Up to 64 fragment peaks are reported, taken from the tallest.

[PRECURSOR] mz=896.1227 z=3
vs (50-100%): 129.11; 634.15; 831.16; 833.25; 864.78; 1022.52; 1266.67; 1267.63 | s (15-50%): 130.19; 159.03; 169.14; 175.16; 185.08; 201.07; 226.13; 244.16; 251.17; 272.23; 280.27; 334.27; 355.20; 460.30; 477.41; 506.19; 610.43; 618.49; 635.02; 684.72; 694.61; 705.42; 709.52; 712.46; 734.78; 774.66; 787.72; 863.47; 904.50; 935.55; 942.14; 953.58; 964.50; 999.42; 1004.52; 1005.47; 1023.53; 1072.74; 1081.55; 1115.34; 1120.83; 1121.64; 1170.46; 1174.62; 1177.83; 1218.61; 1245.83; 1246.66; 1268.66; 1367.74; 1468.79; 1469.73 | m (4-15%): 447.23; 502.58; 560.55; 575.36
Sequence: VPHLEEVMSPVTTPTDEDVGHRIK
Match probability: 0.99
Runners-up: -
Molecular formula: C116H188N32O39S; Calculated mass: 2685.3432 Da; Intensity explained: 53%; Bonds covered: 15 of 23; Protein's organism: Mus musculus
Labelled peaks: 129.11 = y1-H2O; 169.14 = a2; 334.27 = b3; 355.20 = y6 2+; 447.23 = b4; 477.41 = y8 2+; 560.55 = b10 2+; 610.43 = y5; 634.15 = y11 2+; 684.72 = y12 2+; 705.42 = b6; 709.52 = y6; 734.78 = y13 2+; 831.16 = y22 3+; 833.25 = y15 2+; 863.47 = y23 3+; 935.55 = b8; 942.14 = y17 2+; 953.58 = y8; 1004.52 = b9-H2O; 1022.52 = b9; 1023.53 = b9 13C; 1120.83 = y20 2+; 1218.61 = b11; 1245.83 = y22 2+; 1266.67 = y11; 1267.63 = y11 13C; 1367.74 = y12; 1468.79 = y13; 1469.73 = y13 13C

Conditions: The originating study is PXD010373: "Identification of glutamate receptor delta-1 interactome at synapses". The sample was prepared from Mus musculus. Sample details: strain: Swiss; material: brain synaptic membrane fraction; time: postnatal day 15; extract: immunoprecipitation, on-bead tryptic digest. Protein cleavage by trypsin. For these measurements the instrument was Orbitrap Fusion Lumos and fragmentation was done by HCD. Low-resolution MS/MS; allow 0.5 m/z on fragment masses.